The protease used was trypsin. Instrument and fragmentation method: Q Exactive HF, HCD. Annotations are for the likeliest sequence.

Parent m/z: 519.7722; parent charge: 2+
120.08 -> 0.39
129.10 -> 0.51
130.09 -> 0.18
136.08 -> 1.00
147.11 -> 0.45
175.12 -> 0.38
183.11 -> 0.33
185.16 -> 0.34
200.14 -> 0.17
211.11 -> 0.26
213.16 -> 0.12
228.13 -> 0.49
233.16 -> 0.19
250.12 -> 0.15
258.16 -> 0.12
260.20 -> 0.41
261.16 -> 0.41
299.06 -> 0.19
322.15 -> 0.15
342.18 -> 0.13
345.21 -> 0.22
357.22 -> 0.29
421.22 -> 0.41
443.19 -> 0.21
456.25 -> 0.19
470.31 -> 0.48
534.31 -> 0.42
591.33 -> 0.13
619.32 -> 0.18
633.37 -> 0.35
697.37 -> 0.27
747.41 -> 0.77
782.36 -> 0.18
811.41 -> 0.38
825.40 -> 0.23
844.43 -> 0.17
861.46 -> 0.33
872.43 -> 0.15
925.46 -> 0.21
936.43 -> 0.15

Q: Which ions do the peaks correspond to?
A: {"136.08": "imm Y", "175.12": "y1+", "200.14": "a2+", "211.11": "b2-NH3+", "228.13": "b2+", "258.16": "y2-CH4SO+", "322.15": "y2+", "342.18": "b3+", "357.22": "y3-CH4SO+", "421.22": "y3+", "470.31": "y4-CH4SO+", "534.31": "y4+", "633.37": "y5-CH4SO+", "697.37": "y5+", "747.41": "y6-CH4SO+", "811.41": "y6+", "861.46": "y7-CH4SO+", "925.46": "y7+"}

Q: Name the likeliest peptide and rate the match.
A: LNNYLVM(ox)R (confidence 99%)

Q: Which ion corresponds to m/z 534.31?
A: m/z 534.31 = y4+; the last 4 residues (LVMR), charge 1+.

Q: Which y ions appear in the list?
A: y1, y2, y3, y4, y5, y6 and y7.

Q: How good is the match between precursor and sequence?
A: From the calculated m/z, 519.7737, an error of -2.8 ppm follows.